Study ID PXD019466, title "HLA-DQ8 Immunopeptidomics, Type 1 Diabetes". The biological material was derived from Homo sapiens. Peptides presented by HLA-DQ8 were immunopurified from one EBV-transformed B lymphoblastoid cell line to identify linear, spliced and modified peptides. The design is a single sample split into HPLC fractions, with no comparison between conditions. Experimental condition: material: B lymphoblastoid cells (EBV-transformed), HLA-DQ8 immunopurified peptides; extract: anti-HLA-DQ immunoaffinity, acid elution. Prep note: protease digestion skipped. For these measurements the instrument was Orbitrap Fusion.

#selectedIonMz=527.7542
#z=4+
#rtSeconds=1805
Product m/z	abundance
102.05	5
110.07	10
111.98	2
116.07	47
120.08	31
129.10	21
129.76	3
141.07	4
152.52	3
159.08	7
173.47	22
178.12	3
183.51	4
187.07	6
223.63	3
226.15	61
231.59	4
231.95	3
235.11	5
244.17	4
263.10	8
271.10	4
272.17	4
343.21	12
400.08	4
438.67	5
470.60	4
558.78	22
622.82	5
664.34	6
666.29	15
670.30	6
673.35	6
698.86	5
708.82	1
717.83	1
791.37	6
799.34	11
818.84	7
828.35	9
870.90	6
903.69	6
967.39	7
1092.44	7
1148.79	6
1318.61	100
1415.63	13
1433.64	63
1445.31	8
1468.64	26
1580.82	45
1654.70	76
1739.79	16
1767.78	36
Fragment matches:
| m/z | ion |
|---|---|
| 116.07 | y1 +P |
| 244.17 | y2 +K |
| 622.82 | y11^2 |
| 673.35 | y12^2 +T |
| 187.07 | b2 +GE |
| 967.39 | b8 |
| 666.29 | b11^2 +HVQ |
| 1468.64 | b12 +H |
| 799.34 | b13^2 +E |
| 1654.70 | b14 +G |
| 1767.78 | b15 +L |
| 226.15 | y2-H2O |
| 664.34 | y12-H2O^2 |
| 818.84 | b14-H2O^2 |
| 159.08 | a2 |
| 1739.79 | a15 |
| 102.05 | imm. E |
| 110.07 | imm. H |
Call: GEEQRYTCHVQHEGLPKP
Probability: 0.99
Modified residues: none; Monoisotopic mass: 2106.9905 Da; Share of listed intensity explained: 44%; Bond coverage: 11 of 17; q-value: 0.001; Order not fixed by the main ion series: G1-E2, E3-Y6, H9-Q11